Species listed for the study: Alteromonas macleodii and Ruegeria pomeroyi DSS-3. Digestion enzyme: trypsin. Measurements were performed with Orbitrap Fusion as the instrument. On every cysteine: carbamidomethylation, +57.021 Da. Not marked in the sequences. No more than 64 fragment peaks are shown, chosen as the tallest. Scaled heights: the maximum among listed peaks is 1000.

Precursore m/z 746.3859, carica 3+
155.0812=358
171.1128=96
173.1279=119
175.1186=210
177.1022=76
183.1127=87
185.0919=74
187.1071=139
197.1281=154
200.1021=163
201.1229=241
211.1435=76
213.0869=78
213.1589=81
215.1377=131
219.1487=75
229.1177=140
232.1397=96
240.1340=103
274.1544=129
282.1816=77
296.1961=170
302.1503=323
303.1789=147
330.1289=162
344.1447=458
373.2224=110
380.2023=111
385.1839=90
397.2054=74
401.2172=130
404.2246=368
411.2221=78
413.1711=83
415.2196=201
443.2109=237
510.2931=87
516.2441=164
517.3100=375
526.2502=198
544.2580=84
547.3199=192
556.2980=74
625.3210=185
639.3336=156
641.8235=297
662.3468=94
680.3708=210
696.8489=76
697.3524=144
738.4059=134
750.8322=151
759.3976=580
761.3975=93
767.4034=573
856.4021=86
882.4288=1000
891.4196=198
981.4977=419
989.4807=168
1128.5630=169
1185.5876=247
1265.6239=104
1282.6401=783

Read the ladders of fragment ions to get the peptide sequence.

In neutral form, the 3+ precursor at m/z 746.3859 has a mass of 2236.136 Da.

Reading the y ions from the C-terminus, with water plus a proton (19.018) as the start:
y1 175.1186: +156.1008 = R
y2 232.1397: +57.0211 = G
y3 303.1789: +71.0392 = A
y4 404.2246: +101.0457 = T
y5 517.3100: +113.0854 = L/I
y6 680.3708: +163.0608 = Y
y7 767.4034: +87.0326 = S
y8 882.4288: +115.0254 = D
y9 981.4977: +99.0689 = V
y10 1128.5630: +147.0653 = F
y11 1185.5876: +57.0246 = G
y12 1282.6401: +97.0525 = P
The last y ion falls 954.50 short of MH+, which corresponds to a stretch that the mass alone does not identify

The b ions, taken from the N-terminus, build up from a proton (1.007):
b2 229.1177: +228.1104 = possibly D + L/I, or E + V, or M + P
b3 344.1447: +115.0270 = D
b4 443.2109: +99.0662 = V
b5 556.2980: +113.0871 = L/I

Between the cleavages of b 556.2980 and y 1282.6401, by the precursor mass: 399.21 = a stretch that the mass alone does not identify

What the steps support is {228.1104}DVL{399.21}PGFVDSYLTAGR; they leave the rest open. Any L could be I.

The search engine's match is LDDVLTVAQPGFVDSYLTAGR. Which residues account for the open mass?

LD weighs 228.111, for the gap of 228.1104.
TVAQ weighs 399.212, for the gap of 399.21.
Its calculated mass is 2236.138 Da, and the precursor gives 2236.136.

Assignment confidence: confident
Fragment matches:
y8	882.4288
y12	1282.6401
y7	767.4034
b3	344.1447
y9	981.4977
y5	517.3100
y4	404.2246
int. PG	155.0812
int. PGF	302.1503
y12^2+	641.8235
y11	1185.5876
a2	201.1229
b4	443.2109
y6	680.3708
y1	175.1186
a4	415.2196
y10	1128.5630
int. PGFVD	516.2441
int. AQ	200.1021
int. DDV	330.1289
b6-H2O	639.3336
int. LT-H2O	197.1281
y3	303.1789
b2	229.1177
b7-H2O	738.4059
int. LT	215.1377
int. PGFV	401.2172
y12-NH3	1265.6239
int. VA	171.1128
y2	232.1397
int. VL	213.1589
y13-H2O^2+	696.8489
b5	556.2980